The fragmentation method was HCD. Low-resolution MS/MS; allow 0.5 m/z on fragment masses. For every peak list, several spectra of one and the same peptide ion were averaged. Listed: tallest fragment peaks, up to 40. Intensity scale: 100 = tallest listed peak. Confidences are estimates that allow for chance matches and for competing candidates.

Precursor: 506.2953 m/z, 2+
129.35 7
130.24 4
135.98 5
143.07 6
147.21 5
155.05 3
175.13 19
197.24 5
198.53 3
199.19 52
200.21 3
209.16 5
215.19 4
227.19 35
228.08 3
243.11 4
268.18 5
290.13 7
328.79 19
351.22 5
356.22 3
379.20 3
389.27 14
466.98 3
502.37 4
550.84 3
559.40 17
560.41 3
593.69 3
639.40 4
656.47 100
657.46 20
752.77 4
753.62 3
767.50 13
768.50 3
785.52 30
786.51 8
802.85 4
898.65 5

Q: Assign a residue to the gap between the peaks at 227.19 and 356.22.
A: Between the peaks lies a gap of 129.03, matching glutamate (E), for which the residue mass is 129.04.

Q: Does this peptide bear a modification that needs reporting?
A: Modifications to report: none.

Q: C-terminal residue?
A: It is arginine (R).

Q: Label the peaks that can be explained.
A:
mz,ion
175.13,y1
199.19,a2
209.16,b2-H2O
227.19,b2
290.13,y2
328.79,y6++
356.22,b3
389.27,y3
502.37,y4
559.40,y5
560.41,y5 13C
639.40,y6-NH3
656.47,y6
657.46,y6 13C
767.50,y7-H2O
785.52,y7
786.51,y7 13C
898.65,y8

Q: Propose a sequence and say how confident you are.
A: LLEPGLVDR (0.99)